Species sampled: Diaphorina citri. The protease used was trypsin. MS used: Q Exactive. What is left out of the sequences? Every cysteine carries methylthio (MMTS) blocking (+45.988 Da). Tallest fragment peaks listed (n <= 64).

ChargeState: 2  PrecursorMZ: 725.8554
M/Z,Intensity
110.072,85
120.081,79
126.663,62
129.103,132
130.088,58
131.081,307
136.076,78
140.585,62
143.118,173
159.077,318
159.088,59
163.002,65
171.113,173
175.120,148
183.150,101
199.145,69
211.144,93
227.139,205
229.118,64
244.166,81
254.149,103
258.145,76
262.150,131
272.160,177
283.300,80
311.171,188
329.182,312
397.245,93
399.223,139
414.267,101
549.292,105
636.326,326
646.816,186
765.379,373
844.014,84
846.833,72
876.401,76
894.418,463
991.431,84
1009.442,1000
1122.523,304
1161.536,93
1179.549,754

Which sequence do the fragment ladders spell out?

The precursor appears at m/z 725.8554 with charge 2+; its neutral mass is 1449.696 Da.

y series, read from the C-terminus, starting from water plus a proton (19.018):
y1 175.120: +156.102 = R
y2 262.150: +87.030 = S
y? 549.292: +287.142 = a gap (could be M + R, or T + W, in either order)
y? 636.326: +87.034 = S
y? 765.379: +129.053 = E
y? 894.418: +129.039 = E
y? 1009.442: +115.024 = D
y? 1122.523: +113.081 = L/I
y? 1179.549: +57.026 = G
Gap between the last y ion and the whole peptide (MH+): 271.15 = an unread stretch

The b ladder begins at 1.007 (a proton) and is read from the N-terminus:
b2 159.077: +158.070 = a gap (could be A + S, or G + T, in either order)
b3 272.160: +113.083 = L/I
b4 329.182: +57.022 = G

So far the sequence reads <gap 158.070>LGLDEES<gap 287.142>SR, with masses in place of the unread parts. Mass does not tell L from I, so L stands for either.

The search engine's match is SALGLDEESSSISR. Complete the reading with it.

SA weighs 158.069, for the gap of 158.070.
SSI weighs 287.148, for the gap of 287.142.
Peptide mass: 1449.695 Da (calculated).

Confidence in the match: firm, 99%
Peak annotations:
- 131.08: a2
- 143.12: internal LG-CO
- 159.08: b2
- 171.11: internal LG
- 175.12: y1
- 229.12: internal LD
- 244.17: a3
- 254.15: b3-H2O
- 262.15: y2
- 272.16: b3
- 311.17: b4-H2O
- 329.18: b4
- 399.22: internal LGLD
- 549.29: y5
- 636.33: y6
- 646.82: y12++
- 765.38: y7
- 876.40: y8-H2O
- 894.42: y8
- 991.43: y9-H2O
- 1009.44: y9
- 1122.52: y10
- 1161.54: y11-H2O
- 1179.55: y11